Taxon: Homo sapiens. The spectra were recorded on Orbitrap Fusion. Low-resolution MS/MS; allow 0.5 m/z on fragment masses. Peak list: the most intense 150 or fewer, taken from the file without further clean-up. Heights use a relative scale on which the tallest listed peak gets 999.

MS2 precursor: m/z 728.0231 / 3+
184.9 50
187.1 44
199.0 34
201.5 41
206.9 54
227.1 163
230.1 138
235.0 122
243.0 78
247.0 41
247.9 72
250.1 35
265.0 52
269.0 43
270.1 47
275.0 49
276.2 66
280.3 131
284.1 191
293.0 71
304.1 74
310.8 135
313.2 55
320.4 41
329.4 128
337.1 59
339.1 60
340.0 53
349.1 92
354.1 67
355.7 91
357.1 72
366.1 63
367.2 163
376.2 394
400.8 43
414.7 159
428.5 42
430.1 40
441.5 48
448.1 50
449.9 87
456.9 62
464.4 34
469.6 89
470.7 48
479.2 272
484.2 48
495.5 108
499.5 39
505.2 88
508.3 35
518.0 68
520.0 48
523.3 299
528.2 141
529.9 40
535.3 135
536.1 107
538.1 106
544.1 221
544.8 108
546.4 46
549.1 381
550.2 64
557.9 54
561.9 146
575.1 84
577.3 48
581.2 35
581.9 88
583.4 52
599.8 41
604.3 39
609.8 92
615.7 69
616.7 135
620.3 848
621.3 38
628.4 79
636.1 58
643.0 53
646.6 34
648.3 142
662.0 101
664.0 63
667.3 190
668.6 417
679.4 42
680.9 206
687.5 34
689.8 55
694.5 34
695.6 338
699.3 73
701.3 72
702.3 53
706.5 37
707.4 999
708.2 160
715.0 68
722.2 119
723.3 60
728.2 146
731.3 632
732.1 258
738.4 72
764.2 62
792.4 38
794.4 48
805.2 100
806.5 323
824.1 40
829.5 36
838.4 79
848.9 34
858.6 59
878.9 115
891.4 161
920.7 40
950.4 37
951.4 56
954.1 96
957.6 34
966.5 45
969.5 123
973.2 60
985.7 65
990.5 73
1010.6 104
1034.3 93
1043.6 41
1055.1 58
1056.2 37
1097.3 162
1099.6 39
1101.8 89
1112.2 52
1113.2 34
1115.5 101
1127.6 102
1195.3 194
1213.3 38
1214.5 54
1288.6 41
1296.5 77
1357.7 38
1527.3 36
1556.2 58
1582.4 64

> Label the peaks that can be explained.
y1+ +K(+229.16) at 376.2, y2+ +F at 523.3, y3+ +P at 620.3, y3++ at 310.8, y4+ +S at 707.4, y5+ +V at 806.5, y6+ +Y at 969.5, y8+ +GT at 1127.6, b3+ +(+229.16)-M(+15.99)GD at 549.1, b4+ +V at 648.3, b7++ +T(+79.97)PE at 528.2, y2-H2O+ at 505.2, y6-H2O+ at 951.4, b5-H3PO4+ at 731.3, b7-H3PO4++ at 479.2, b9-H3PO4+ at 1115.5, a1+ at 349.1, prec-H3PO4+++ at 695.6, prec-H2O+++ at 722.2, b3+ isotope at 550.2, y3+ isotope at 621.3, y4+ isotope at 708.2, b5-H3PO4+ isotope at 732.1

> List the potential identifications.
(+229.16)-M(+15.99)GDVT(+79.97)PEGTYVSPFK(+229.16)
Match confidence: 0.99